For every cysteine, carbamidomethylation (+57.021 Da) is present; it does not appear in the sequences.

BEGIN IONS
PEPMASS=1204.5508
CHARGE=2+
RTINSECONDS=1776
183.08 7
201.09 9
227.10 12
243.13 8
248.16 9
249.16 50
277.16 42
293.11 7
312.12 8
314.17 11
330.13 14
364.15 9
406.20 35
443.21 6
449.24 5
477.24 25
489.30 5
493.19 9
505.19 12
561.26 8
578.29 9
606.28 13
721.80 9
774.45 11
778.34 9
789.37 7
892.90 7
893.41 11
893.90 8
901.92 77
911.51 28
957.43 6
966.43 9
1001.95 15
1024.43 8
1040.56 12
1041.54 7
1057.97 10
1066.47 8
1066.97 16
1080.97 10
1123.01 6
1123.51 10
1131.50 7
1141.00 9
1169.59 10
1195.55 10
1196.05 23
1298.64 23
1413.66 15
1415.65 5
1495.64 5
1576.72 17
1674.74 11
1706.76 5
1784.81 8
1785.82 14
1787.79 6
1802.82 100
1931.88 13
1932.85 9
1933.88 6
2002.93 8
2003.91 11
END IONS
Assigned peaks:
183.08 internal-EA-H2O
201.09 internal-EA
227.10 internal-EP
243.13 internal-LE
248.16 y2
249.16 a2
277.16 b2
293.11 internal-EY
312.12 internal-EAE-H2O
314.17 internal-LEA
330.13 internal-EAE
406.20 b3
443.21 internal-LEAE
449.24 a4
477.24 b4
489.30 y4
505.19 internal-PEYD
578.29 a5
606.28 b5
774.45 y6
892.90 y14-H2O++
893.41 y14-NH3++
901.92 y14++
911.51 y7
957.43 y15-H2O++
966.43 y15++
1001.95 y16++
1024.43 b16++
1040.56 y8
1057.97 y17-NH3++
1066.47 y17++
1066.97 y17++ iso1
1080.97 b17++
1123.01 y18++
1123.51 y18++ iso1
1131.50 b18++
1169.59 y9
1195.55 precursor-H2O++
1196.05 precursor-NH3++
1298.64 y10
1413.66 y11
1576.72 y12
1784.81 y14-H2O
1785.82 y14-NH3
1802.82 y14
1931.88 y15
Candidate sequences:
1. YLEAEPEYDEEEHREQITK, confident
Modifications: none
Molecular formula: C104H154N26O40
Theoretical neutral mass: 2407.0816 Da
Precursor mass error: +2.3 ppm
Backbone bonds with an ion: 16 of 18
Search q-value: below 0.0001

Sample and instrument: The enzyme used for digestion was trypsin. Precursors were fragmented using HCD.